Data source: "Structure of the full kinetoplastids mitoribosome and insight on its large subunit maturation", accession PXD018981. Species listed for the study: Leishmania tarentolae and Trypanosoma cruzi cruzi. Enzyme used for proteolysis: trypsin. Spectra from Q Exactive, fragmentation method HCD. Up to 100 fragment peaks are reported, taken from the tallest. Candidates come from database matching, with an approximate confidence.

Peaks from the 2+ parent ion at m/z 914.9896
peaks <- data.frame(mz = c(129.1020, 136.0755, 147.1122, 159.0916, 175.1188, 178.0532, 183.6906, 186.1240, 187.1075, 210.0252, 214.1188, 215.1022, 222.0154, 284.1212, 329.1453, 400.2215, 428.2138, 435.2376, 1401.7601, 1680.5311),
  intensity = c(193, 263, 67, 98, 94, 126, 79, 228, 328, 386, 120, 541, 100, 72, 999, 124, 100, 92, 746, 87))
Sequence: DVNVPPAELSFAIESLK [90%]
Modifications: none
Chemical formula: C83H133N19O27
Precursor mass error: +1.5 ppm
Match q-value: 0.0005
Source protein: Uncharacterized protein (LtaPh_1706900, A0A640KEJ8)
Taxon: Leishmania tarentolae
Fragment ions:
  329.15 b3
  1401.76 y13
  215.10 b2
  187.11 a2
  186.12 int VN-CO
  129.10 y1-H2O
  400.22 a4
  214.12 int VN
  428.21 b4
  147.11 y1